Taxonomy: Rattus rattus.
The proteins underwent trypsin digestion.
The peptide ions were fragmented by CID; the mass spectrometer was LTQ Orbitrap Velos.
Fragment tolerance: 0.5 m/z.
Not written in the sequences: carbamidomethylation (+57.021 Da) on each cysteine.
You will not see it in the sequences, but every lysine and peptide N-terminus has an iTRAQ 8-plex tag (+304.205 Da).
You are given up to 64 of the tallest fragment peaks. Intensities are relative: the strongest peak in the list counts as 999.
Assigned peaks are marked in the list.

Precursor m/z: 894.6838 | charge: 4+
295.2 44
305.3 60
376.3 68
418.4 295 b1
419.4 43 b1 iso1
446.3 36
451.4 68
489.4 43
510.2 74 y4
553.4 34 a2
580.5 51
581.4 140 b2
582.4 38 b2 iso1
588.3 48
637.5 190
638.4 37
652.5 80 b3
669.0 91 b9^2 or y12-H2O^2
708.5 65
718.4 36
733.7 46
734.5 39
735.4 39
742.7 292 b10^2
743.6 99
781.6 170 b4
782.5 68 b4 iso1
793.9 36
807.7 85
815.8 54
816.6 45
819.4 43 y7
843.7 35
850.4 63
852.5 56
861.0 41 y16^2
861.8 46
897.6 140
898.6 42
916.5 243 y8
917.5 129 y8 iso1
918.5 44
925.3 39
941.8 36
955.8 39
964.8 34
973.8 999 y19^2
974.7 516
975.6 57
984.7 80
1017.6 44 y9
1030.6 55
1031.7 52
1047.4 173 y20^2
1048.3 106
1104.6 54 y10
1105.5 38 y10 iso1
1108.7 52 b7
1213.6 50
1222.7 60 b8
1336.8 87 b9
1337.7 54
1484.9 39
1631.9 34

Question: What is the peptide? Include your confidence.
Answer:
1. IYAEDPDNNFM(ox)PGAGPLVHLSTPPPDM(ox)STR (confidence 99%)

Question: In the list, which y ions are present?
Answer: y4, y7, y8, y9, y10, y16, y19 and y20.

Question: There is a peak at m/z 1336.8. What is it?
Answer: You are looking at b9 at m/z 1336.8, which corresponds to the first 9 residues (IYAEDPDNN), charge 1+.

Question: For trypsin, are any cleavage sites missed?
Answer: None present.